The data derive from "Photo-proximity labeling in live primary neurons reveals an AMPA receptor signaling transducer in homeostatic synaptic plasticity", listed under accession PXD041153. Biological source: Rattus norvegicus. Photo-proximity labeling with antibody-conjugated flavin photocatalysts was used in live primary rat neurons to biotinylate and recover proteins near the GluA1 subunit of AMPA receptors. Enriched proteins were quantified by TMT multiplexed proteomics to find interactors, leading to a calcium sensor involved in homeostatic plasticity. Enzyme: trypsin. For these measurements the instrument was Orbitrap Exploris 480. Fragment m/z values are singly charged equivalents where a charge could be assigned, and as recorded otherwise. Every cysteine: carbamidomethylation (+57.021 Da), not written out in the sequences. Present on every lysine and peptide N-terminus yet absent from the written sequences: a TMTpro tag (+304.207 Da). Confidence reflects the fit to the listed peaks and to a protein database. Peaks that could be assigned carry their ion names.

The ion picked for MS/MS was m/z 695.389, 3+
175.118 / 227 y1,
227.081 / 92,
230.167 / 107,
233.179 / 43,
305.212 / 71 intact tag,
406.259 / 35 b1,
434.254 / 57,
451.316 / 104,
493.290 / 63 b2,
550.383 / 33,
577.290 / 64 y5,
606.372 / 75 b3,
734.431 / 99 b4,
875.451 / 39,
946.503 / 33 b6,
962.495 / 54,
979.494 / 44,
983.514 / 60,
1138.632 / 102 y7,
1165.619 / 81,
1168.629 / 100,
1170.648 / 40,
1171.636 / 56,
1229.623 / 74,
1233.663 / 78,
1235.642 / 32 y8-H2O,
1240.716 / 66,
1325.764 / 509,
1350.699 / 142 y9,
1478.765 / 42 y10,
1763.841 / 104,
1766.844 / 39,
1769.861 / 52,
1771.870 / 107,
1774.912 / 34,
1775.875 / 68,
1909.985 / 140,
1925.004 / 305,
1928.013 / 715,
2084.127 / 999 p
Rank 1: TSIQPDKESTVDR (0.99)
Mods: only the fixed ones
Intensity explained: 38%
Bond coverage: 7 of 12
Protein match: RB binding protein 6, ubiquitin ligase (Rbbp6, A0ABK0LEQ4)
Residues: 1458-1470
Organism: Rattus norvegicus